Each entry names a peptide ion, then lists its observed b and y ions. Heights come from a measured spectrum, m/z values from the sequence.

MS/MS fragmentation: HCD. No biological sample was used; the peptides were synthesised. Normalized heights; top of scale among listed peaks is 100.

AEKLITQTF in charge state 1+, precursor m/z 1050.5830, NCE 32
166.09	2	y1
201.09	4	b2
267.13	4	y2
329.18	24	b3
395.19	5	y3
442.27	100	b4
496.24	5	y4
555.35	55	b5
656.40	18	b6
784.46	16	b7
850.50	5	y7
885.50	14	b8

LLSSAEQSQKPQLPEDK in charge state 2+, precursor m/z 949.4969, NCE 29
147.11	6	y1
227.18	9	b2
262.14	16	y2
488.24	100	y4
601.32	16	y5
713.86	6	y12²⁺
729.38	7	y6
792.90	12	y14²⁺
826.43	63	y7
836.41	26	y15²⁺
944.47	7	b9
954.53	14	y8
1072.56	6	b10
1169.62	19	y10
1297.67	13	y11
1410.76	28	b13
1426.72	12	y12
1671.82	5	y15

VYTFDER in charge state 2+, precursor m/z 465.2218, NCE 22
175.12	2	y1
263.14	25	b2
283.63	1	y4²⁺
304.16	13	y2
334.16	3	y5²⁺
364.19	4	b3
415.69	4	y6²⁺
419.19	4	y3
566.26	14	y4
667.30	100	y5
830.37	20	y6

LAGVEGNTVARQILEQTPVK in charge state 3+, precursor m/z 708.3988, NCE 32
147.11	11	y1
185.13	37	b2
242.15	41	b3
246.18	1	y2
341.22	7	b4
343.23	44	y3
444.28	11	y4
470.26	2	b5
572.34	8	y5
598.82	2	b12²⁺
606.36	3	y10²⁺
641.88	6	y11²⁺
655.36	2	b13²⁺
691.41	6	y12²⁺
701.38	7	y6
741.94	7	y13²⁺
798.96	11	y14²⁺
814.47	12	y7
827.47	58	y15²⁺
840.46	1	b16²⁺
890.98	1	b17²⁺
891.99	100	y16²⁺
927.55	2	y8
941.52	12	y17²⁺
970.03	97	y18²⁺
1005.55	41	y19²⁺
1055.61	1	y9
1196.64	1	b12
1282.75	1	y11
1309.72	1	b13

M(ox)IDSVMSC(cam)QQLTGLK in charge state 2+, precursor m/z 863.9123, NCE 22
147.11	17	y1
261.13	29	b2
317.22	25	y3
376.15	38	b3
418.27	21	y4
463.19	16	b4
531.35	11	y5
562.25	21	b5
659.41	5	y6
693.29	22	b6
733.85	6	y13²⁺
787.47	5	y7
947.50	22	y8
1034.53	78	y9
1165.57	100	y10
1264.64	15	y11
1351.67	12	y12
1466.70	40	y13

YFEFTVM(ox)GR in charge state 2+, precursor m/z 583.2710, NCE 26
175.12	3	y1
232.14	5	y2
290.15	1	y5²⁺
311.14	54	b2
363.68	1	y6²⁺
379.18	9	y3
428.21	2	y7²⁺
440.18	25	b3
478.24	15	y4
501.74	6	y8²⁺
579.29	37	y5
587.25	2	b4
726.36	64	y6
855.40	100	y7
1002.47	16	y8

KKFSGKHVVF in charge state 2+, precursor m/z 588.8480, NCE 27
257.20	26	b2
265.15	21	y2
456.77	48	b8²⁺
506.31	100	b9²⁺
524.80	15	y9²⁺
912.54	21	b8
920.50	38	y8
1048.59	19	y9